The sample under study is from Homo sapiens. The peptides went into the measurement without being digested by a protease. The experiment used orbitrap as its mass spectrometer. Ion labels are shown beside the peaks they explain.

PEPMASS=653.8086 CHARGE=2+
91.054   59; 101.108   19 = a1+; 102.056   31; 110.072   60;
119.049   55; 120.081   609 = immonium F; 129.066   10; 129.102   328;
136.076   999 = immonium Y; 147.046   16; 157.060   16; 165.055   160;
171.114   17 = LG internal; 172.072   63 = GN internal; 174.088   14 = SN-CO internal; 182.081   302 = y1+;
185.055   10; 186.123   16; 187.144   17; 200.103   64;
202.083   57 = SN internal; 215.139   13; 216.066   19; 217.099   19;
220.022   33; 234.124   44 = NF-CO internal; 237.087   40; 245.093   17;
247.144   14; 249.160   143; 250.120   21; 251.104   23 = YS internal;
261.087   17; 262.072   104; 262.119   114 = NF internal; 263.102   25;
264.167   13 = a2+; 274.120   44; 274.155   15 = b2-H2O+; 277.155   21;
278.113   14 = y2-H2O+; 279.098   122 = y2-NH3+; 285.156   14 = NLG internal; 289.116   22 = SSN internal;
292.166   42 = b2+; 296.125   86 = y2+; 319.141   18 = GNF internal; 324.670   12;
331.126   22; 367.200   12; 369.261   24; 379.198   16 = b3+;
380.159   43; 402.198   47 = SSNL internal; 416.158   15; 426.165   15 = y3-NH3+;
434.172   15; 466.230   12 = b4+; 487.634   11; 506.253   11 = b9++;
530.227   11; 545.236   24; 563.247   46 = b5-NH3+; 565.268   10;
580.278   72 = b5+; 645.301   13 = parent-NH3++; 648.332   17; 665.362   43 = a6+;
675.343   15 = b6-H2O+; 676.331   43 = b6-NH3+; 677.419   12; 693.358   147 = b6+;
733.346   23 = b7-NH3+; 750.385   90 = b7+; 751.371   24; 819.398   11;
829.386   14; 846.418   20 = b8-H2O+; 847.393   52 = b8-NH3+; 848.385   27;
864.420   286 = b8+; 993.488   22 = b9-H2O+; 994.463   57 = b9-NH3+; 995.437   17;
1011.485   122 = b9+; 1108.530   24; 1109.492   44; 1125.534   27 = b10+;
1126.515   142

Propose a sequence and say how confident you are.
KYSSNLGNFNY
Confidence: firm, 99%
Competing matches: n/a